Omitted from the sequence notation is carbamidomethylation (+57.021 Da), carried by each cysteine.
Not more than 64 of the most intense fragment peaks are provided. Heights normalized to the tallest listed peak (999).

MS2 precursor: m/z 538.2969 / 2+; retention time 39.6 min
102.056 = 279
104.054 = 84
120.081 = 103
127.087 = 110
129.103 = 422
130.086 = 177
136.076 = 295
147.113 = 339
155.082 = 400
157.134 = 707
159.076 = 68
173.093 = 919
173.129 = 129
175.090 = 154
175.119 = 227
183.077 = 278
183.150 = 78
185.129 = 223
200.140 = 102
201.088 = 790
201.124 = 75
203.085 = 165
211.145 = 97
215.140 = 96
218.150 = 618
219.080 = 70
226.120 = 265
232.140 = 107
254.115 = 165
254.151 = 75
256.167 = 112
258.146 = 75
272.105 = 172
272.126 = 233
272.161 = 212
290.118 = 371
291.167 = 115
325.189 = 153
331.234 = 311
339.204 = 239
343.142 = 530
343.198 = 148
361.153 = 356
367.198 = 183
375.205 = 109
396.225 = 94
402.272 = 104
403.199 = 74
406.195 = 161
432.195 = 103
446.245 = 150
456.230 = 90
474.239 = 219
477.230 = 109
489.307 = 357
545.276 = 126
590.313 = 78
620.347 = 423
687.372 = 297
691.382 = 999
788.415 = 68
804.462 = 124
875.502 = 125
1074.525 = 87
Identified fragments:
a1	102.056
Imm-M	104.054
y1-H2O	129.103
y1-NH3	130.086
y1	147.113
internal AI-CO	157.134
internal SA	159.076
a2	173.093
internal AM-CO	175.090
b2-H2O	183.077
internal AI	185.129
y2-H2O	200.140
b2	201.088
y2-NH3	201.124
internal AM	203.085
y2	218.150
internal MS	219.080
b3-H2O	254.115
internal SAI-H2O	254.151
internal AAI	256.167
internal AMS-H2O	272.105
b3	272.126
internal SAI	272.161
internal AMS	290.118
y3	331.234
internal SAIA	343.198
internal AMSA	361.153
b4-H2O	367.198
y4	402.272
internal IAMS	403.199
y5	489.307
y6	620.347
y7	691.382
y8	804.462
y9	875.502
Likeliest peptide: EAAIAMSAIAK
Reliability: firm, 99%
Close rivals: none
PTMs: none | Molecular formula: C46H82N12O15S | Mass error: +4.6 ppm | Intensity explained: 68% | Backbone bonds with an ion: 9 of 10 | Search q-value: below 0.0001 | Protein match: Ribosome-binding ATPase YchF (ychF, A0AA87NRC4) | Precursor neutral mass: 1074.579 Da

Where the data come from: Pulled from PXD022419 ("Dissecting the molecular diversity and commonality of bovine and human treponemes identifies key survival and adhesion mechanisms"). Sample conditions: material: cell pellet. The peptides result from digestion with trypsin. The instrument was Q Exactive.